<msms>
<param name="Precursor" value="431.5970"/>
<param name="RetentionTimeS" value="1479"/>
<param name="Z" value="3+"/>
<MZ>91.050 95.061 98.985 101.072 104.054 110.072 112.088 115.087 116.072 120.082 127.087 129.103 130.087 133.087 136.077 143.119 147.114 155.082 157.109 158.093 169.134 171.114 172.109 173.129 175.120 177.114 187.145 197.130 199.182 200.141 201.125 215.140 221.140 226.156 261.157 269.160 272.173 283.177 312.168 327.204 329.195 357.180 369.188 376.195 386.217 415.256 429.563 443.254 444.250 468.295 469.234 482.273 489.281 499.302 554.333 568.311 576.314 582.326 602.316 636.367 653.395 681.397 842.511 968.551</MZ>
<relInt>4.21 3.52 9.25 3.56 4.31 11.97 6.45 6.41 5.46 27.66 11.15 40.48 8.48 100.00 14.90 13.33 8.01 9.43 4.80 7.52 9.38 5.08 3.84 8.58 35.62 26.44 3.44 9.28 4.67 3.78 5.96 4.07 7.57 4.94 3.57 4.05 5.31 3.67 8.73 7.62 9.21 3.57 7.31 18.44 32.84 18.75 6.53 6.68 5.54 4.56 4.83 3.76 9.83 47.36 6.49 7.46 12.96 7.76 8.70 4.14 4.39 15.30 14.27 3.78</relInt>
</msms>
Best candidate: VPKENILLGPGR, 0.50; alternatively VPKENIILGPGR, 0.50
Measured neutral mass: 1291.769 Da
Labelled peaks for the first candidate: 112.088 Imm-R-NH3, 157.109 y1-H2O, 158.093 y1-NH3, 169.134 a2, 175.120 y1, 197.130 b2, 312.168 y3-NH3, 329.195 y3, 357.180 internal ENI, 369.188 y4-NH3, 386.217 y4, 482.273 y5-NH3, 499.302 y5, 568.311 b5, 582.326 internal PKENI, 681.397 b6, 968.551 y9

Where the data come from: In terms of species, the sample is from Mus musculus. The protease here was trypsin. Fragmentation by HCD; spectra measured on Q Exactive.